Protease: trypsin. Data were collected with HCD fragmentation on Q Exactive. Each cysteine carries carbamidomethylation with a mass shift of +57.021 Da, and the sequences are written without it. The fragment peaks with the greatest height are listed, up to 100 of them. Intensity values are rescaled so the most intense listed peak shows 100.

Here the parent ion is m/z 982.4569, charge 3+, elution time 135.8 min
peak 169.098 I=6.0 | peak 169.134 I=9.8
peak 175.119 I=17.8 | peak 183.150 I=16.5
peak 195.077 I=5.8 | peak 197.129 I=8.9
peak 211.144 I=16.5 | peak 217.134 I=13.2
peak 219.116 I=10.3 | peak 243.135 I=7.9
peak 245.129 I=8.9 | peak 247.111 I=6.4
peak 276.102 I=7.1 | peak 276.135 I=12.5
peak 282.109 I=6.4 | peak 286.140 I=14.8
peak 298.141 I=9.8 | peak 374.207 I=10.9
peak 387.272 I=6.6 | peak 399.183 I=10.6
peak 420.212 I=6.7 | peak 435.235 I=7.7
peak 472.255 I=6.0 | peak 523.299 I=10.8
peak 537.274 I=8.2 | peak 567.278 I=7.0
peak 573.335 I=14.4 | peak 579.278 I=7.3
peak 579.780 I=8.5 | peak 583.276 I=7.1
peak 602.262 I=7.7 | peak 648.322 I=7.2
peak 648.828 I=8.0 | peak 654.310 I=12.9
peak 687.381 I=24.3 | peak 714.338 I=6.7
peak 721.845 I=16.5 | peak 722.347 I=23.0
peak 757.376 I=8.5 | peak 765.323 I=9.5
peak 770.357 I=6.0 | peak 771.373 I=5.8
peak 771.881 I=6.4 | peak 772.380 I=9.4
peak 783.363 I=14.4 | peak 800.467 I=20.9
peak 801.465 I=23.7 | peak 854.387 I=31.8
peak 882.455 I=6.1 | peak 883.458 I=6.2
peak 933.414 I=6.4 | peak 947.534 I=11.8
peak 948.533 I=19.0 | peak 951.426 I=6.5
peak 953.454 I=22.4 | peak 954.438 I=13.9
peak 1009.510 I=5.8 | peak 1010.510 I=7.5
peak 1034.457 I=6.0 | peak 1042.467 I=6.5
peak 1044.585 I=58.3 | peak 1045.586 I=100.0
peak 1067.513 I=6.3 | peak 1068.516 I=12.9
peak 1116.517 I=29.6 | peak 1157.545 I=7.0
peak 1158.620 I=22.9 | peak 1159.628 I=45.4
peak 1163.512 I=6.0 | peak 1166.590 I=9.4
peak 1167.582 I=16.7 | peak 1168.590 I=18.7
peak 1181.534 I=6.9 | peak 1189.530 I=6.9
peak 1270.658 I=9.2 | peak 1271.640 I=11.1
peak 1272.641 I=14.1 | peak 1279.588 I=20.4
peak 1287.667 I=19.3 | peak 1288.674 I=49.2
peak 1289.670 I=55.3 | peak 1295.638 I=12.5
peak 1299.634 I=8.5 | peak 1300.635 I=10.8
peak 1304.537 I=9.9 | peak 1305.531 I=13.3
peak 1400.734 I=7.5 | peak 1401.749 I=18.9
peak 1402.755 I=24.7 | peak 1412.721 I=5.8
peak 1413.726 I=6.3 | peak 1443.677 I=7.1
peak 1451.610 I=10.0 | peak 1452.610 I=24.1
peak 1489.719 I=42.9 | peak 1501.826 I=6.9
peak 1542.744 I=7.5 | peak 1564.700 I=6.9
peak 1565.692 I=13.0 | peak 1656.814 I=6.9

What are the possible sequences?
IACQEYSVTEFQPLYYVAESFSDAK 99%

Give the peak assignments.
420.212 is y4, 567.278 is y5, 602.262 is b5, 654.310 is y6, 765.323 is b6, 783.363 is y7, 854.387 is y8, 933.414 is b8-H2O, 951.426 is b8, 953.454 is y9, 1034.457 is b9-H2O, 1116.517 is y10, 1163.512 is b10-H2O, 1181.534 is b10, 1279.588 is y11, 1489.719 is y13

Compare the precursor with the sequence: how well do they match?
We calculate m/z 982.4565, so the error is +0.4 ppm.

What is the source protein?
phenylalanine 4-monooxygenase (Pah, A0ABK0L8C1), residues 399 to 423.